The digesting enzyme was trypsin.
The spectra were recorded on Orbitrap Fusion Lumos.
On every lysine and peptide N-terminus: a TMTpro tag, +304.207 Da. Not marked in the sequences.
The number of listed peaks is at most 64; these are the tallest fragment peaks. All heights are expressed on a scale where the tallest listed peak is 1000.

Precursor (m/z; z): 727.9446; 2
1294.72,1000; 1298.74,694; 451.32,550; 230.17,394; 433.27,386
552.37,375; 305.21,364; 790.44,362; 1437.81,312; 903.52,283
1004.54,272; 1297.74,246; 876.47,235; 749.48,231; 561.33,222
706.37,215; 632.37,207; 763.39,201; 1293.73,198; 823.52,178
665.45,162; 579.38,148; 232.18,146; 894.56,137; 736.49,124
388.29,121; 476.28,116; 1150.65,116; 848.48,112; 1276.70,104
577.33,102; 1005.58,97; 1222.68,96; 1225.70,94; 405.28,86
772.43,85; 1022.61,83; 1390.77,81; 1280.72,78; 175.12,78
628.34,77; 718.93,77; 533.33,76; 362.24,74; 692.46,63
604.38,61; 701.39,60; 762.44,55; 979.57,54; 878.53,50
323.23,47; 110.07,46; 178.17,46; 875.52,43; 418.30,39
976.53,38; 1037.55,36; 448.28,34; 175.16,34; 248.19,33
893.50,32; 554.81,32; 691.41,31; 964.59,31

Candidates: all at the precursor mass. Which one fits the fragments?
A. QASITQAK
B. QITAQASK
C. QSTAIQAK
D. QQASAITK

Choose D, QQASAITK.

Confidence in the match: 99%
Ions assigned:
305.21	cleaved tag
405.28	a_1
433.27	b_1
451.32	y_1
533.33	a_2
552.37	y_2
561.33	b_2
604.38	a_3
632.37	b_3
665.45	y_3
701.39	b_4-H2O
736.49	y_4
762.44	a_5
772.43	b_5-H2O
790.44	b_5
823.52	y_5
875.52	a_6
894.56	y_6
903.52	b_6
1022.61	y_7